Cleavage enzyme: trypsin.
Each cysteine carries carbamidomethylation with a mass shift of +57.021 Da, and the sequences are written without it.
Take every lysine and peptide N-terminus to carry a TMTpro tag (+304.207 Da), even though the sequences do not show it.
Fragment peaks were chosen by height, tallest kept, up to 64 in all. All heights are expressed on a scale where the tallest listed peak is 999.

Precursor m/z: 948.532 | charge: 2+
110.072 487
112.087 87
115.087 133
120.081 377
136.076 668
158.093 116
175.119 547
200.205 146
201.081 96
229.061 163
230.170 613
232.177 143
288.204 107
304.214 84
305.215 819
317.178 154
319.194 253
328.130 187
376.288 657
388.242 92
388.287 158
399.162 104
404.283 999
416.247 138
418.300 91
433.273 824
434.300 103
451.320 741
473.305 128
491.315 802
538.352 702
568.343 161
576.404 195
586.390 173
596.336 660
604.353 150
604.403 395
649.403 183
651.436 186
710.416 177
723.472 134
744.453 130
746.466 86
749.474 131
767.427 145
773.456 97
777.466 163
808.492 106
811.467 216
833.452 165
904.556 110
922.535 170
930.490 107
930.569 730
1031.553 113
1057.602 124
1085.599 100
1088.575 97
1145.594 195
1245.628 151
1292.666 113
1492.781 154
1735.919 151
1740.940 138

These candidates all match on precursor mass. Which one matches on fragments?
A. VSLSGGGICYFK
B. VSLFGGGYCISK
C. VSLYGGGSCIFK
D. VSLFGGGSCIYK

It is B, VSLFGGGYCISK.

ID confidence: very high
Assignments:
| m/z | ion |
|---|---|
| 120.081 | imm(F) |
| 136.076 | imm(Y) |
| 305.215 | whole tag |
| 376.288 | a1 |
| 404.283 | b1 |
| 451.320 | y1 |
| 473.305 | b2-18 |
| 491.315 | b2 |
| 538.352 | y2 |
| 576.404 | a3 |
| 586.390 | b3-18 |
| 604.403 | b3 |
| 651.436 | y3 |
| 808.492 | b5 |
| 811.467 | y4 |
| 922.535 | b7 |
| 1031.553 | y6 |
| 1057.602 | a8 |
| 1085.599 | b8 |
| 1088.575 | y7 |
| 1145.594 | y8 |
| 1245.628 | b9 |
| 1292.666 | y9 |
| 1492.781 | y11 |